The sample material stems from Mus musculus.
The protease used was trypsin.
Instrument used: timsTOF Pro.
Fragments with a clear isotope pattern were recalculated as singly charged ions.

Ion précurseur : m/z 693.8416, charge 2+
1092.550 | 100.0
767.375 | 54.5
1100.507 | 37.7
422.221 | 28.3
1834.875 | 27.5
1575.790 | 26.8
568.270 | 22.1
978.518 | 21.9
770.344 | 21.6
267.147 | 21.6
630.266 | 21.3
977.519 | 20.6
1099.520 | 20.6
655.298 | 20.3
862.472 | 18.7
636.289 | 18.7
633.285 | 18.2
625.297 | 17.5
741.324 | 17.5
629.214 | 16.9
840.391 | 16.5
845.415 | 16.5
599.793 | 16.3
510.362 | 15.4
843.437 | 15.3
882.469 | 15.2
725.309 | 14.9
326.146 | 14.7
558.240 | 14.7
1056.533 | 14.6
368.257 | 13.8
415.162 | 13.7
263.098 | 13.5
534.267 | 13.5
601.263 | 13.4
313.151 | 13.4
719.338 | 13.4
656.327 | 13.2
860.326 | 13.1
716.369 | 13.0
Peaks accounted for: 267.147 (a2), 422.221 (y4), 862.472 (y8), 977.519 (y9), 978.518 (y9+i), 1092.550 (y10)
Shortlist:
1. FFDDDLLVSTSK	high
PTMs: none
Explained intensity: 25%
Backbone bonds with an ion: 4 of 11
Protein: Retinal rod rhodopsin-sensitive cGMP 3',5'-cyclic phosphodiesterase subunit delta (Pde6d, O55057)
Protein's organism: Mus musculus
Observed mass: 1385.669 Da